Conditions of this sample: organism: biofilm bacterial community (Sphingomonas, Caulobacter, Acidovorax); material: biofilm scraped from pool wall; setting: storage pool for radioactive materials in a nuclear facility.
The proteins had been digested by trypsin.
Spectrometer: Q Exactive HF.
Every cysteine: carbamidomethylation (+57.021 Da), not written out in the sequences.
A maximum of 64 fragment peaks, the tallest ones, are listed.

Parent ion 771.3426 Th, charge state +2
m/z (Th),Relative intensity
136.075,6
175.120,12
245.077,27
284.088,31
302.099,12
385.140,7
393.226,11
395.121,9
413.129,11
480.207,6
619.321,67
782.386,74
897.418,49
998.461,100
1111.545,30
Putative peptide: EGDELTDYPEAFR
Confidence in the match: 0.99
Error: +1.6 ppm | Intensity explained: 95% | Cleavages seen: 8 of 12 | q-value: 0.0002 | Precursor neutral mass: 1540.671 Da | Order not fixed by the main ion series: E1-D3, P9-E10, A11-F12
Marked peaks: 136.075 imm(Y); 175.120 y1; 245.077 int DE; 284.088 b3-H2O; 302.099 b3; 393.226 y3; 413.129 b4-H2O; 619.321 y5; 782.386 y6; 897.418 y7; 998.461 y8; 1111.545 y9